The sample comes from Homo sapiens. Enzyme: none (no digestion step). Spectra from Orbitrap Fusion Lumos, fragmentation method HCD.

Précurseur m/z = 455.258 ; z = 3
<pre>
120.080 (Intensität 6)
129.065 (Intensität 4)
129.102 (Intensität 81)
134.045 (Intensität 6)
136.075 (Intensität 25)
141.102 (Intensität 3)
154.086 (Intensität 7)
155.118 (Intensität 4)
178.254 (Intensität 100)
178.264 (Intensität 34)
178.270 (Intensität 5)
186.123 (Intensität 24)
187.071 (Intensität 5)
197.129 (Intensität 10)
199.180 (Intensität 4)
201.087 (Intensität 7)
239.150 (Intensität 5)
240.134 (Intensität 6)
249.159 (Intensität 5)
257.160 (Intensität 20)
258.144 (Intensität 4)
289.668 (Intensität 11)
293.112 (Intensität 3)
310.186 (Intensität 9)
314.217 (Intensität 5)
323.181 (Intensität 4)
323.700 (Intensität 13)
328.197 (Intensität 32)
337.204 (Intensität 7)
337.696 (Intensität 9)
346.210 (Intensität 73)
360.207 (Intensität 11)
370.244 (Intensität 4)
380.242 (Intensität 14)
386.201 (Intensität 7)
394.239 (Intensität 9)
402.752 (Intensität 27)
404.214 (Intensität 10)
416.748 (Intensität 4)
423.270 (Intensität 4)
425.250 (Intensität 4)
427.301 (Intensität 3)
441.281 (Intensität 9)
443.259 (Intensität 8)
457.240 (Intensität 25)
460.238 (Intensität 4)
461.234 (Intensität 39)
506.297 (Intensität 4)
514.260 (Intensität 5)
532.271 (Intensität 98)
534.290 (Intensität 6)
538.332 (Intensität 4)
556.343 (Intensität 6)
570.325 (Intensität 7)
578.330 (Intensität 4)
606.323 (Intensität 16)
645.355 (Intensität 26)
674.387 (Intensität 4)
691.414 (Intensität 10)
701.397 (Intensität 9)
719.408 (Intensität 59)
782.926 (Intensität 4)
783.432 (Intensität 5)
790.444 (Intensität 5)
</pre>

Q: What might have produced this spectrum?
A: GKKEYLIAGKAEG 99%

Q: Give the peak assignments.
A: {"136.075": "immonium Y", "186.123": "b2", "187.071": "y2-H2O", "257.160": "int AGK", "314.217": "b3", "323.181": "y7++", "328.197": "int AGKA", "360.207": "b6++", "370.244": "int IAGK", "386.201": "y4-H2O", "404.214": "y4", "416.748": "b7++", "425.250": "b4-H2O", "443.259": "b4", "461.234": "y5", "514.260": "y6-H2O", "532.271": "y6", "534.290": "int KEYL", "578.330": "a5", "606.323": "b5", "645.355": "y7", "691.414": "a6", "701.397": "b6-H2O", "719.408": "b6"}

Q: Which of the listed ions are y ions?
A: y4, y5, y6 and y7.

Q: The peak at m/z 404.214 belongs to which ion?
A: Peak at m/z 404.214, assigned y4: the last 4 residues (KAEG), charge 1+.

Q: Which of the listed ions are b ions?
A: b2, b3, b4, b5, b6 and b7.

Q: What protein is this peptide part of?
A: Metalloproteinase inhibitor 2 (TIMP2, P16035), residues 106 to 118.